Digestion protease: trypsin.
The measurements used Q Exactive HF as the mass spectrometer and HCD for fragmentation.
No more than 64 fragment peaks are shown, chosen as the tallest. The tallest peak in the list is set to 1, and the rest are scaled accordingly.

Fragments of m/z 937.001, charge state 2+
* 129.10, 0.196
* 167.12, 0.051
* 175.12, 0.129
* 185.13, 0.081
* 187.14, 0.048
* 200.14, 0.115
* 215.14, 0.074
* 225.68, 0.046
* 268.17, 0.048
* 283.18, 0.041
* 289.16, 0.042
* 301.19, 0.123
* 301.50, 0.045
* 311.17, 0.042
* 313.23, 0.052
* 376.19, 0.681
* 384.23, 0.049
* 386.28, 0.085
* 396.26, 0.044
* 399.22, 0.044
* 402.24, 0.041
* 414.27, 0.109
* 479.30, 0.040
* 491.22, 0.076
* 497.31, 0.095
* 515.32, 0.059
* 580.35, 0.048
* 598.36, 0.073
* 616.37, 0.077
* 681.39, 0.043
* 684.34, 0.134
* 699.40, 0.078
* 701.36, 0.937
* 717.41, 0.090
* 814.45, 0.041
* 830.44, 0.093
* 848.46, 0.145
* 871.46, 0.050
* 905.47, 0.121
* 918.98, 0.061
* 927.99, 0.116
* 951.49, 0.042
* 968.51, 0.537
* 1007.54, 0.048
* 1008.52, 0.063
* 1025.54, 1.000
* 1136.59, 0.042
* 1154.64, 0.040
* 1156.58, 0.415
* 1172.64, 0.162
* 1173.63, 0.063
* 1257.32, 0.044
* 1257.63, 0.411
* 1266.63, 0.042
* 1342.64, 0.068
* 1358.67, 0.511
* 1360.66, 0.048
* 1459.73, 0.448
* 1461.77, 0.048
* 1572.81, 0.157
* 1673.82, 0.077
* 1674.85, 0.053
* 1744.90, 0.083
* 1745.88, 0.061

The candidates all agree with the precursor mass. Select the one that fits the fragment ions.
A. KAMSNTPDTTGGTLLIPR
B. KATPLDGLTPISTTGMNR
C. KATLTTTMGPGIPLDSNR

C

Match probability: 99%
Ion assignments:
175.12 → y1
289.16 → y2
376.19 → y3
491.22 → y4
701.36 → y6
814.45 → y7
871.46 → y8
968.51 → y9
1025.54 → y10
1156.58 → y11
1257.63 → y12
1358.67 → y13
1459.73 → y14
1572.81 → y15
1744.90 → y17
200.14 → b2
301.19 → b3
414.27 → b4
515.32 → b5
616.37 → b6
717.41 → b7
848.46 → b8
905.47 → b9
1172.64 → b12
684.34 → y6-NH3
951.49 → y9-NH3
1007.54 → y10-H2O
1008.52 → y10-NH3
283.18 → b3-H2O
396.26 → b4-H2O
497.31 → b5-H2O
598.36 → b6-H2O
699.40 → b7-H2O
830.44 → b8-H2O
1154.64 → b12-H2O
386.28 → a4
927.99 → precursor-H2O(2+)
187.14 → int. TL-CO
215.14 → int. TL
268.17 → int. PGI